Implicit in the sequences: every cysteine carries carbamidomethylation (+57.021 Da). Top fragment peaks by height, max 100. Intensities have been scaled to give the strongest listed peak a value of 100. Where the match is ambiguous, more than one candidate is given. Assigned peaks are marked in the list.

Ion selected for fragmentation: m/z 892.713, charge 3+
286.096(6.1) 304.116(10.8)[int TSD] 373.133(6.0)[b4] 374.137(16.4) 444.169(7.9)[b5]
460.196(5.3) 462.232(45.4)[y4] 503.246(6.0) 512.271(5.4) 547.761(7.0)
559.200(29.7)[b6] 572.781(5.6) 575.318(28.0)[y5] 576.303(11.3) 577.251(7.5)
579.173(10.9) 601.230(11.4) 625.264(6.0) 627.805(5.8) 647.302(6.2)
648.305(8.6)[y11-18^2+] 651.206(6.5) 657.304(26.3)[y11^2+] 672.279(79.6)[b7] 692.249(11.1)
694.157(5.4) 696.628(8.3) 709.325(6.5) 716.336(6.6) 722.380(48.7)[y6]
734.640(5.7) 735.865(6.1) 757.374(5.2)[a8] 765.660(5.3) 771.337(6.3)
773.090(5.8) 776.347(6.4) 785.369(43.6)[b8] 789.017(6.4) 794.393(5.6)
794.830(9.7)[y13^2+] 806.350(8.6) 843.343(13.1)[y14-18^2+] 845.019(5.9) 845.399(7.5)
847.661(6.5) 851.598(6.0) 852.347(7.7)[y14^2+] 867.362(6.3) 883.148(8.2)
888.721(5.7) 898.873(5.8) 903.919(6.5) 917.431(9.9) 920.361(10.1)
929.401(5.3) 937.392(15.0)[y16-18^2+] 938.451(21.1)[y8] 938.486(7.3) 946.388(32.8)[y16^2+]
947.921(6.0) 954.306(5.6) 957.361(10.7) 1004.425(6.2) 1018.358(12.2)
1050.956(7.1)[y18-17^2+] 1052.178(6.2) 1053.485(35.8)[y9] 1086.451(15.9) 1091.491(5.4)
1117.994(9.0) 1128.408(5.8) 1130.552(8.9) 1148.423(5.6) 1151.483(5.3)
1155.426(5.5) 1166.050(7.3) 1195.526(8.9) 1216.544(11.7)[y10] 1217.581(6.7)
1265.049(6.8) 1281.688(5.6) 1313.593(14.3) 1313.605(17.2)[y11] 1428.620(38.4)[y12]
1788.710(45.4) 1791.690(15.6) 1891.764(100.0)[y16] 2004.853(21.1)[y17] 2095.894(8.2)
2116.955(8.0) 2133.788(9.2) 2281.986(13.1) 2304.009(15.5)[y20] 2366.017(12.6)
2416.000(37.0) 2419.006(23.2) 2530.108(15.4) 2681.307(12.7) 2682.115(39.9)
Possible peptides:
1. DADAADLITSDCDPYDSEFITGER	99%
Calculated monoisotopic mass: 2675.1181 Da; Share of listed intensity explained: 49%; Cleavages seen: 15 of 23; Source protein: Isocitrate lyase (aceA, P0A9G6); Protein's organism: Escherichia coli; Measured neutral mass: 2675.117 Da; Cleavage: one end was not made by the enzyme; Order not fixed by the main ion series: D1-A4, T9-S10, S17-E18, T21-R24

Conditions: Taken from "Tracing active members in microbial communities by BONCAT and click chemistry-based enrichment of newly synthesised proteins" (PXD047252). Species listed for the study: Saccharomyces cerevisiae and Escherichia coli str. K-12 substr. W3110. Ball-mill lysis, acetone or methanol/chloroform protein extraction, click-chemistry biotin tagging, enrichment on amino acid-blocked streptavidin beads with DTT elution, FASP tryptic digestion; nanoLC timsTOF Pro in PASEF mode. The sample: extract: newly synthesised protein eluate (amino acid-blocked streptavidin beads). The enzyme used for digestion was trypsin. Acquired on Bruker Daltonics timsTOF series.